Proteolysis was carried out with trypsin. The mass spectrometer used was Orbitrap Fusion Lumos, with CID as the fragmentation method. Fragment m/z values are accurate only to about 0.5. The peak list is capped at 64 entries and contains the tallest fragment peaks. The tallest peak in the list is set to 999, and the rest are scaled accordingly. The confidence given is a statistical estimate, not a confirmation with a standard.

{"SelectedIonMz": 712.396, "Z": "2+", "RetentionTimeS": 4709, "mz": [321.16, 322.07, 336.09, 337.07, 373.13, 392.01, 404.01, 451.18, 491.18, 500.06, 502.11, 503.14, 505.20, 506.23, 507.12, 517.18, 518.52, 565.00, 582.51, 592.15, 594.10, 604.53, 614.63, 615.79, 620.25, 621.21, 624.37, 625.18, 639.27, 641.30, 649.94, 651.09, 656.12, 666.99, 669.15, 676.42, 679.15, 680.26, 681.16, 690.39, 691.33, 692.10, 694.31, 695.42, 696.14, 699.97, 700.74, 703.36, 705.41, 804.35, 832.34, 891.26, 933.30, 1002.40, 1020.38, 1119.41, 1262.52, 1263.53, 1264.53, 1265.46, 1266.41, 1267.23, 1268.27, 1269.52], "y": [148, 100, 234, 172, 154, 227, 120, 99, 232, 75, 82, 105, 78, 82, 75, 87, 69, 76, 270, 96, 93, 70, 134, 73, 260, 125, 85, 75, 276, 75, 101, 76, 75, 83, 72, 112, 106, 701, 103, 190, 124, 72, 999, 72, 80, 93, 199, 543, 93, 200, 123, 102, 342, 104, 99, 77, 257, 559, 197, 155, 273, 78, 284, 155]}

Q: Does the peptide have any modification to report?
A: Yes, it bears a TMTpro tag on the N-terminus.

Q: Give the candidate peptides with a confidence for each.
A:
1) [TMTpro]-WTLVSEQTR [high]

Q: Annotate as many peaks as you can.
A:
  404.01 y3
  491.18 b1
  592.15 b2
  620.25 y5
  621.21 y5 13C
  703.36 precursor-H2O 2+
  705.41 b3
  804.35 b4
  832.34 y7
  891.26 b5
  933.30 y8
  1002.40 b6-H2O
  1020.38 b6

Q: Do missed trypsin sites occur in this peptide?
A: None.

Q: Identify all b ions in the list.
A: b1, b2, b3, b4, b5 and b6.

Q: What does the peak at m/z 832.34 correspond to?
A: The ion observed at m/z 832.34 is y7. It represents the last 7 residues (LVSEQTR), charge 1+.

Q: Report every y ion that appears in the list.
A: y3, y5, y7 and y8.